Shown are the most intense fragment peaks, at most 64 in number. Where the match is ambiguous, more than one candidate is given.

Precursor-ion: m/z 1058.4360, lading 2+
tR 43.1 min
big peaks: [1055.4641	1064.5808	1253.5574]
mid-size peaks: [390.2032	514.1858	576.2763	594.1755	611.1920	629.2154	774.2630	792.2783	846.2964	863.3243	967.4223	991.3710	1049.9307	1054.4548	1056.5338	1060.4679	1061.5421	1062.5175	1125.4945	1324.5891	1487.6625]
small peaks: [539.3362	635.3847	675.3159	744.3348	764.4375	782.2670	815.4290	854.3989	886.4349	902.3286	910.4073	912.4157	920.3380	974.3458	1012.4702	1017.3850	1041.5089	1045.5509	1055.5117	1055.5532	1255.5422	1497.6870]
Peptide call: [+42.0106]-DNNQDYAGAASGGGGYWQDK
Match confidence: 70%
Other candidates: another sequence or form (prob. 30%)
Ion assignments: 390.20 = y3, 514.19 = b4, 576.28 = y4, 629.22 = b5, 744.33 = y15++, 774.26 = b6-H2O, 792.28 = b6, 846.30 = b7-NH3, 863.32 = b7, 902.33 = b8-H2O, 910.41 = y8, 920.34 = b8, 967.42 = y9, 974.35 = b9-NH3, 991.37 = b9, 1049.93 = precursor-NH3++, 1054.45 = y10, 1125.49 = y11, 1253.56 = y13, 1324.59 = y14, 1487.66 = y15

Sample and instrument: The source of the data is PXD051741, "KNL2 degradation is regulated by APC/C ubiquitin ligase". Sample organism: Arabidopsis thaliana. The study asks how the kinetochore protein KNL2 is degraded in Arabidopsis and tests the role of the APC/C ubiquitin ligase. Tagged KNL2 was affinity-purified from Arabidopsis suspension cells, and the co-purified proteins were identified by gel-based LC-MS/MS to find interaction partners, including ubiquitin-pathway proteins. Experimental condition: extract: IgG bead affinity purification, in-gel tryptic digest. Protease used: trypsin. The data come from maXis.